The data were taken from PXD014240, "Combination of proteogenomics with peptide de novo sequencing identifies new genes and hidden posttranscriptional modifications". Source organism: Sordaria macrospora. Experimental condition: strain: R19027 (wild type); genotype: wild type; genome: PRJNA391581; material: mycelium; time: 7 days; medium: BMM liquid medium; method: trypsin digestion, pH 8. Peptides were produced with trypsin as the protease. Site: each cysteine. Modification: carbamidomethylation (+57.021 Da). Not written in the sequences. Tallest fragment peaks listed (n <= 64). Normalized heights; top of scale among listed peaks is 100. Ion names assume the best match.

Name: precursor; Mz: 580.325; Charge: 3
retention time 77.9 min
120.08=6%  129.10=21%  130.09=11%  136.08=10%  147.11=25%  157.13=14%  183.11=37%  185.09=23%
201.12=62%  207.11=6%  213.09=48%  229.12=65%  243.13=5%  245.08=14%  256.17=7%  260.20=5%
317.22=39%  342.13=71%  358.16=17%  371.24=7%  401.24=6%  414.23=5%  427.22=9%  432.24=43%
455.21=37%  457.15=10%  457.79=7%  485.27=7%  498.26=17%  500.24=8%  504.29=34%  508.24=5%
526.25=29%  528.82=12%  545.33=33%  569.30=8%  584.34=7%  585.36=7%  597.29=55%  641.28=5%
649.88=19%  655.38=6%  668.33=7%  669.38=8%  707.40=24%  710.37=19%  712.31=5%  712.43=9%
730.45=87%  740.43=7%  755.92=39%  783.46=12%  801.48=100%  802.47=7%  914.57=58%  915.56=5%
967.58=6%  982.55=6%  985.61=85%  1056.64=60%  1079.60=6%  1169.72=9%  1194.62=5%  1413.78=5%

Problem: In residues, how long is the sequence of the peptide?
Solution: Length: 17 residues.

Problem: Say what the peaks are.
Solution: [(147.11, "y1"), (260.20, "y2"), (317.22, "y3"), (432.24, "y4"), (545.33, "y5"), (730.45, "y7"), (801.48, "y8"), (401.24, "y8²⁺"), (914.57, "y9"), (457.79, "y9²⁺"), (985.61, "y10"), (1056.64, "y11"), (528.82, "y11²⁺"), (1169.72, "y12"), (585.36, "y12²⁺"), (649.88, "y13²⁺"), (1413.78, "y14"), (707.40, "y14²⁺"), (755.92, "y15²⁺"), (504.29, "y15³⁺"), (229.12, "b2"), (1194.62, "b12"), (129.10, "y1-H2O"), (130.09, "y1-NH3"), (414.23, "y4-H2O"), (201.12, "a2"), (185.09, "internal-DP-CO"), (213.09, "internal-DP"), (243.13, "internal-EL"), (245.08, "internal-DE"), (256.17, "internal-LAA"), (342.13, "internal-PDE"), (358.16, "internal-DEL"), (455.21, "internal-PDEL"), (457.15, "internal-DPDE"), (526.25, "internal-PDELA"), (597.29, "internal-PDELAA")]

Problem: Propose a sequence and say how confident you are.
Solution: IDPDELAALAGKLN[+0.9840]GLK 0.99